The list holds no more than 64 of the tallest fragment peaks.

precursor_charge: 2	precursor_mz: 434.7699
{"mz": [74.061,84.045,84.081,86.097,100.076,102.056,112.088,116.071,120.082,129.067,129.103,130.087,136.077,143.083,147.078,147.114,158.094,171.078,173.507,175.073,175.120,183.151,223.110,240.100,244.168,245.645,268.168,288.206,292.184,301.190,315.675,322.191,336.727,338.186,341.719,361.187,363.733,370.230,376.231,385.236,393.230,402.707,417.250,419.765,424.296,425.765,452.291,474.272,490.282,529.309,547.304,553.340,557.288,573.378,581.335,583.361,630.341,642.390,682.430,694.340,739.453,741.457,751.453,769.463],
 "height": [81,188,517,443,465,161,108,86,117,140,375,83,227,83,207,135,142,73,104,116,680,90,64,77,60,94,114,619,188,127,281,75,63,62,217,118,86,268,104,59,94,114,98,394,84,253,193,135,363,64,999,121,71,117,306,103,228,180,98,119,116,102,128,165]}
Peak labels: 175.120 -> y1 +R; 288.206 -> y2 +L; 417.250 -> y3 +E; 452.291 -> b4; 581.335 -> b5 +E; 158.094 -> y1-NH3; 183.151 -> a2; 424.296 -> a4; 553.340 -> a5; 425.765 -> p-H2O++; 84.045 -> imm(E-H2O); 86.097 -> imm(L/I); 102.056 -> imm(E); 112.088 -> imm(R-NH3)
Rank 1: IPLQELR (0.75) or other (0.25)

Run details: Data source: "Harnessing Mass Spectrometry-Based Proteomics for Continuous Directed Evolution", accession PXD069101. Sampled organism(s): Saccharomyces cerevisiae. Conditions of this sample: method: nano C18 LC, Orbitrap Fusion DDA, label-free. Proteins were proteolysed with trypsin. Acquired with HCD fragmentation.